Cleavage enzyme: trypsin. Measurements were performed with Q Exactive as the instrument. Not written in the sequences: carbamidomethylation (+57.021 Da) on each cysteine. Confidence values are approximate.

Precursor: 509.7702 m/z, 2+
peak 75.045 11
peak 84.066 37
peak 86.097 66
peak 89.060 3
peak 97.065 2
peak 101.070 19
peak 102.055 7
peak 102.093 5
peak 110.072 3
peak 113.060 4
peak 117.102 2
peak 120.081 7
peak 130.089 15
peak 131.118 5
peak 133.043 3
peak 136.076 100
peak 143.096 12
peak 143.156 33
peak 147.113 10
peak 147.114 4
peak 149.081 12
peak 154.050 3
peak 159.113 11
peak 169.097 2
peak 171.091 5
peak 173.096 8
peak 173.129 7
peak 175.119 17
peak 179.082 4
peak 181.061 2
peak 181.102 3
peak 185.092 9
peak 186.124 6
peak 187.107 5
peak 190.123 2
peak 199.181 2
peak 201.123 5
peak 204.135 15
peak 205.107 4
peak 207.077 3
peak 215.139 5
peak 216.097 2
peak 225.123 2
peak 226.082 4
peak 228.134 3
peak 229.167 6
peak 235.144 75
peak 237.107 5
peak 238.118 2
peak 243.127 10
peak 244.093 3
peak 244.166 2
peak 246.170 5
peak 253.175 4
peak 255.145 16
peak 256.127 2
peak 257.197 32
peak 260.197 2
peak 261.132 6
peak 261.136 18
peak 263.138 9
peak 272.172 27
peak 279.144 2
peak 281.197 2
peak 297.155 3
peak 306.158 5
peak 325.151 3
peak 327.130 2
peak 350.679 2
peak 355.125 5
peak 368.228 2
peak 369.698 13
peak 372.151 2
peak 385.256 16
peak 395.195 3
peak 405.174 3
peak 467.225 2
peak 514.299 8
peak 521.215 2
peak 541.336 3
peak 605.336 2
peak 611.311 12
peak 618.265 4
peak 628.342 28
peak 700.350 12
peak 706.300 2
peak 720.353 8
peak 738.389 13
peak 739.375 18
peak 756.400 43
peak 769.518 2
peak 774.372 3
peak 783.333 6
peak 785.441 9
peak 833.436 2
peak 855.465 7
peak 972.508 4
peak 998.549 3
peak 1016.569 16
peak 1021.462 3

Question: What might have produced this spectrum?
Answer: YVQNELPR
Confidence: 99%

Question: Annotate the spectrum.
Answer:
136.08 → immonium Y
235.14 → a2
86.10 → immonium L/I
756.40 → y6
628.34 → y5
272.17 → y2
101.07 → immonium Q
739.38 → y6-NH3
175.12 → y1
385.26 → y3
255.15 → y2-NH3
369.70 → y6-H2O++
738.39 → y6-H2O
611.31 → y5-NH3
263.14 → b2
514.30 → y4
102.06 → immonium E
855.47 → y7
306.16 → y5-NH3++
226.08 → internal-NE-H2O
228.13 → internal-VQ
244.09 → internal-NE
368.23 → y3-NH3
372.15 → internal-QNE
216.10 → internal-NE-CO

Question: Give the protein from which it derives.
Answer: Glutamate decarboxylase (LOC112285294, A9RGP7, Physcomitrium patens), residues 25 to 32.